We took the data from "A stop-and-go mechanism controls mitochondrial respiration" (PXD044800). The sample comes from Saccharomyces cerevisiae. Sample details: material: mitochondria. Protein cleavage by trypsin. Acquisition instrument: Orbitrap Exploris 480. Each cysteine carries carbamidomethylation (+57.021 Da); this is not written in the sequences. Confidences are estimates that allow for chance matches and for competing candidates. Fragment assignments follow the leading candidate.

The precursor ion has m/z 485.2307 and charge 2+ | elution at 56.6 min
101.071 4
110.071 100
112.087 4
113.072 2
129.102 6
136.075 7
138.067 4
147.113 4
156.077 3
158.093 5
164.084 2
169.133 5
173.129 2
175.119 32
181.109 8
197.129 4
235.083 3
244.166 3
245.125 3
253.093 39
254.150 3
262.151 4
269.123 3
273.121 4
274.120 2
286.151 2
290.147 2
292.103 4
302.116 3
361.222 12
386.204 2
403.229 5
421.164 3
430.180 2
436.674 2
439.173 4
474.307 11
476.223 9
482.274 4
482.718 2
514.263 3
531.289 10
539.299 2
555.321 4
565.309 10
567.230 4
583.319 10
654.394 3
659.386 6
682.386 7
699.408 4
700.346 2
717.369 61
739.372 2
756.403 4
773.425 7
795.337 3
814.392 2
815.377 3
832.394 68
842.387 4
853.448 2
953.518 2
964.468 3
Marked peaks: {"110.071": "imm(H)", "832.394": "y6", "717.369": "y5", "253.093": "b2", "175.119": "y1", "531.289": "y4", "476.223": "prec-H2O 2+", "403.229": "y3", "158.093": "y1-NH3", "567.230": "b4", "101.071": "imm(Q)", "112.087": "imm(R-NH3)", "439.173": "b3", "273.121": "y2-NH3", "795.337": "b6", "235.083": "b2-H2O", "421.164": "b3-H2O", "302.116": "internal DW", "514.263": "y4-NH3", "290.147": "y2", "700.346": "y5-NH3", "814.392": "y6-H2O", "386.204": "y3-NH3", "274.120": "internal DW-CO"}
Best match: HDWQIDR - confident
Chemical formula: C42H60N14O13; Theoretical neutral mass: 968.4464 Da; Intensity explained: 68%